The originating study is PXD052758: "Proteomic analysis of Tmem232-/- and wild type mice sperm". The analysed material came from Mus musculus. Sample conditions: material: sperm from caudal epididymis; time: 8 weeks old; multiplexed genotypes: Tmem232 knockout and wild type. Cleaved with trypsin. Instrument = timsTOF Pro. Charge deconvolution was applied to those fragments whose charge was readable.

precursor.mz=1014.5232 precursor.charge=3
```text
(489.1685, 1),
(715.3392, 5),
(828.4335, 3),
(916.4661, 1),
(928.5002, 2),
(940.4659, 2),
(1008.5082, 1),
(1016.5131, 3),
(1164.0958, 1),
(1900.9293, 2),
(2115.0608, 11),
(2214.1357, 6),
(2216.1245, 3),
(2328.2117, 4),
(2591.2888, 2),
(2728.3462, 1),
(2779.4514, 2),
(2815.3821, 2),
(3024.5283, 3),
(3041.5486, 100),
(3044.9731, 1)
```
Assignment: LLSHC[Trioxidation]LLVTLASHHPADFTPAVHASLDK (confidence 0.40) / something unlisted (confidence 0.60)
Observed mass: 3040.548 Da
Interpreted peaks:
715.3392	b6
828.4335	b7
1900.9293	y18
2115.0608	y20
2214.1357	y21
2591.2888	y24
2728.3462	y25
2815.3821	y26
3041.5486	parent